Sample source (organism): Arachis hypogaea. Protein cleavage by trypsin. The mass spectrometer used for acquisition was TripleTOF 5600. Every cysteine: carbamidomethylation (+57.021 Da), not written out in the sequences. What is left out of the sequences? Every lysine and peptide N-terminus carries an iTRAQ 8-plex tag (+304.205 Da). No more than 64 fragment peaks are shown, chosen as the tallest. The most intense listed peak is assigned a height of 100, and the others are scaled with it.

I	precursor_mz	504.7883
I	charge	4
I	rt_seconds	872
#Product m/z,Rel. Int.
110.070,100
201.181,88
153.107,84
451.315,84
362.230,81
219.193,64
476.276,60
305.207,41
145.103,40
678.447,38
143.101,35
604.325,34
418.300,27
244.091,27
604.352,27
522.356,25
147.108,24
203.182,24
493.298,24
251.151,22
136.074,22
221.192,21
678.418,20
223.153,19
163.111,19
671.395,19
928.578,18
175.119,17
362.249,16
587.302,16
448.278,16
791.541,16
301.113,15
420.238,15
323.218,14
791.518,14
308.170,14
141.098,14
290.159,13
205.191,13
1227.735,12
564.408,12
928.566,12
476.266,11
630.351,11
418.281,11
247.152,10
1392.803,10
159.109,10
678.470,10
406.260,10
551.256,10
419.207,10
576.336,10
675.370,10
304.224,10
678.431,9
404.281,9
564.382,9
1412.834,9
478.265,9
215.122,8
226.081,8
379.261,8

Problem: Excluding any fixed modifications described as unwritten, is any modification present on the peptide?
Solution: No modification to report.

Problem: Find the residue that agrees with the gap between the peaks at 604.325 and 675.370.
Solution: A gap of 71.045 fits alanine (A), residue mass 71.037.

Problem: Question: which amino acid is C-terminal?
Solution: Residue: lysine (K).

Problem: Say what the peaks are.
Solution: {"imm. H": 110.070, "int. NEG": 301.113, "int. GIH": 308.170, "b1": 362.230, "a2": 448.278, "y1": 451.315, "b2": 476.276, "y2": 564.408, "a3": 576.336, "b3-NH3": 587.302, "b3": 604.325, "y9^2": 671.395, "b4": 675.370, "y3": 678.447, "y4": 791.518, "y5": 928.578, "y8": 1227.735, "y10": 1412.834}

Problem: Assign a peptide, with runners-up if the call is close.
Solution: GNQANEGIHINLK
How sure: 0.99
Not ruled out: none in contention

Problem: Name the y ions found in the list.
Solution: y1, y2, y3, y4, y5, y8, y9 and y10.

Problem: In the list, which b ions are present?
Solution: b1, b2, b3 and b4.

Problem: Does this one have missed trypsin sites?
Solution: Zero.

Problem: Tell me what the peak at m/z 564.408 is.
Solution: m/z 564.408: y2, the last 2 residues (LK), charge 1+.